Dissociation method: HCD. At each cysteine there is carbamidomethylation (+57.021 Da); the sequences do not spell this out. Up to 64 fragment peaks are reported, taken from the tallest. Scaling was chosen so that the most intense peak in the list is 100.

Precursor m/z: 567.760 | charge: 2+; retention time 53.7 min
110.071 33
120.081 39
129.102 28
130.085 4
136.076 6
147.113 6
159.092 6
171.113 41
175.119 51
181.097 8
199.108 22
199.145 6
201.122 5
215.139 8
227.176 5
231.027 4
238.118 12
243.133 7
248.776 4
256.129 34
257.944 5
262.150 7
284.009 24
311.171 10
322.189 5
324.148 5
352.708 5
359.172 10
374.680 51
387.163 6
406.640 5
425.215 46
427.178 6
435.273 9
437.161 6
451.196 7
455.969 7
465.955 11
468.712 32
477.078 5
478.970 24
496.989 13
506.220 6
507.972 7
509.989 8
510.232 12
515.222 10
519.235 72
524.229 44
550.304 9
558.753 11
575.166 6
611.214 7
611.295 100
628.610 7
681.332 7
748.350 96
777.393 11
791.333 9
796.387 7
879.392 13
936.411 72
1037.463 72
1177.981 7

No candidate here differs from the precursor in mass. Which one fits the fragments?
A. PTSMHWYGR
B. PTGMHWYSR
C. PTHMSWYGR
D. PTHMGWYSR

PTGMHWYSR, listed as B.

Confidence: 99%
Marked peaks: 110.07 is H immonium; 136.08 is Y immonium; 159.09 is W immonium; 171.11 is a2; 175.12 is y1; 181.10 is b2-H2O; 199.11 is b2; 238.12 is b3-H2O; 256.13 is b3; 262.15 is y2; 374.68 is y5++; 425.22 is y3; 427.18 is internal TGMH; 468.71 is y7++; 506.22 is b5-H2O; 510.23 is y8-H2O++; 519.24 is y8++; 524.23 is b5; 558.75 is prec-H2O++; 611.30 is y4; 748.35 is y5; 879.39 is y6; 936.41 is y7; 1037.46 is y8